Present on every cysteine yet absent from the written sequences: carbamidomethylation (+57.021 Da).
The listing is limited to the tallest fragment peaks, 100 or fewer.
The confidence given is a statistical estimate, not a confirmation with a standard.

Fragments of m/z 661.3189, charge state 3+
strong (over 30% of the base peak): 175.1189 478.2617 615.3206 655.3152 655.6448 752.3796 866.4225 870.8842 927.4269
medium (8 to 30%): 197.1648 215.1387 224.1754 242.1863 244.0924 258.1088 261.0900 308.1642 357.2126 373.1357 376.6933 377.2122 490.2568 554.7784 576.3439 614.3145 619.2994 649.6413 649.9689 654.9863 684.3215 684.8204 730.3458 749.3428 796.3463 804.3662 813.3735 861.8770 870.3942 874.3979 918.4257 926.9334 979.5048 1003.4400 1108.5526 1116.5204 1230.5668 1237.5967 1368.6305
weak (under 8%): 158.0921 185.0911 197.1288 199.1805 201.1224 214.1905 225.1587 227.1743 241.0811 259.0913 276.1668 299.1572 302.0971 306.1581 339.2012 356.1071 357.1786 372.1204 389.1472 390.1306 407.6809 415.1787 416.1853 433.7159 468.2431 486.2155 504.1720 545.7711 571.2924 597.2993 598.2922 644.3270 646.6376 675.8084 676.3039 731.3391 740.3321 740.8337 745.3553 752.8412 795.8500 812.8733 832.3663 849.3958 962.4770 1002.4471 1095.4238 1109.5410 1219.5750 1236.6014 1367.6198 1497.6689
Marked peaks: 175.1189 y1 +R; 276.1668 y2 +T; 377.2122 y3 +T; 478.2617 y4 +T; 615.3206 y5 +H; 308.1642 y5++; 752.3796 y6 +H; 376.6933 y6++; 866.4225 y7 +N; 433.7159 y7++; 979.5048 y8 +L; 490.2568 y8++; 1108.5526 y9 +Q[Deamidated]; 554.7784 y9++; 1237.5967 y10 +E; 619.2994 y10++; 1368.6305 y11 +M; 684.8204 y11++; 1497.6689 y12 +E; 749.3428 y12++; 813.3735 y13++ +Q; 870.8842 y14++ +D; 927.4269 y15++ +L; 242.1863 b2 +KL; 357.2126 b3 +D; 614.3145 b5 +QE; 745.3553 b6 +M; 874.3979 b7 +E; 1003.4400 b8 +Q[Deamidated]; 1116.5204 b9 +L; 1230.5668 b10 +N; 1367.6198 b11 +H; 684.3215 b11++; 752.8412 b12++ +H; 158.0921 y1-NH3; 598.2922 y5-NH3; 299.1572 y5-H2O++; 849.3958 y7-NH3; 962.4770 y8-NH3; 545.7711 y9-H2O++; 1219.5750 y10-H2O; 676.3039 y11-NH3++; 740.3321 y12-H2O++; 740.8337 y12-NH3++; 804.3662 y13-H2O++; 861.8770 y14-H2O++; 918.4257 y15-H2O++; 224.1754 b2-H2O; 225.1587 b2-NH3; 339.2012 b3-H2O; 468.2431 b4-NH3; 675.8084 b11-NH3++; 214.1905 a2; 655.3152 parent-H2O+++; 655.6448 parent-NH3+++; 241.0811 internal EQ[Deamidated]-H2O; 244.0924 internal DQ; 258.1088 internal QE; 259.0913 internal EQ[Deamidated]; 261.0900 internal EM; 357.1786 internal LDQ; 372.1204 internal EME-H2O; 373.1357 internal DQE; 389.1472 internal QEM; 390.1306 internal EME; 486.2155 internal LDQE; 504.1720 internal DQEM
Best hit: KLDQEMEQ[Deamidated]LNHHTTTR, probability 99%
Monoisotopic mass: 1980.9323 Da | Precursor mass error: +1.3 ppm | Share of listed intensity explained: 82% | Cleavages seen: 15 of 15 | Protein: DNA repair protein RAD50 (RAD50, Q92878) | Residues: 520-535 | Organism: Homo sapiens | Measured neutral mass: 1980.935 Da | Residues whose order the peaks leave open: none

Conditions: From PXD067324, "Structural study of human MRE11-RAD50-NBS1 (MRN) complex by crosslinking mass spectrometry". This one is from Homo sapiens. Recorded for this sample: material: purified recombinant MRN complex with ATM and DNA; strain: Expi293F (expression host); treatment: BS3 crosslinking with 80 bp dsDNA, ATP and ATM; extract: in-gel trypsin digest. The peptides result from digestion with trypsin. The instrument used was Orbitrap Exploris 480. Charge deconvolution was applied to those fragments whose charge was readable.